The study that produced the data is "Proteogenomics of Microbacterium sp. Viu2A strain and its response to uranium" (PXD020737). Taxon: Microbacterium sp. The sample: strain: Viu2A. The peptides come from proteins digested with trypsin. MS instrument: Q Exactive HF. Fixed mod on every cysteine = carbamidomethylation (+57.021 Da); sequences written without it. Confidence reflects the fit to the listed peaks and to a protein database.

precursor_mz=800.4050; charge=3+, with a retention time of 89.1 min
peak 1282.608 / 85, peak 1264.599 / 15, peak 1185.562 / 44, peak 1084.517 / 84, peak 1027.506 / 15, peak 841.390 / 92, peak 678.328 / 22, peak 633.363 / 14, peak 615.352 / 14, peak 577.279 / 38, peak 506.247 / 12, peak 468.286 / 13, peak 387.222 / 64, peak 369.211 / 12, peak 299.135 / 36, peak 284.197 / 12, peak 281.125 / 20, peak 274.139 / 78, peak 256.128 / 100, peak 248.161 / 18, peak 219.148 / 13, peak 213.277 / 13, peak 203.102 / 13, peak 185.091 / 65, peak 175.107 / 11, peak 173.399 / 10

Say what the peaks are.
175.11 -> a2; 185.09 -> b2-H2O; 203.10 -> b2; 248.16 -> y2; 256.13 -> b3-H2O; 274.14 -> b3; 281.13 -> internal PSN-H2O; 284.20 -> internal ALV; 299.14 -> internal PSN; 369.21 -> b4-H2O; 387.22 -> b4; 468.29 -> b5-H2O; 506.25 -> y4; 577.28 -> y5; 615.35 -> b6-H2O; 633.36 -> b6; 678.33 -> y6; 841.39 -> y7; 1027.51 -> y9; 1084.52 -> y10; 1185.56 -> y11; 1264.60 -> y12-H2O; 1282.61 -> y12

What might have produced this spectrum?
TTALVFVSPSNPTGSVYTAEETK (prob. 0.99)

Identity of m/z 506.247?
The peak at m/z 506.247 comes from y4, that is, the last 4 residues (EETK), charge 1+.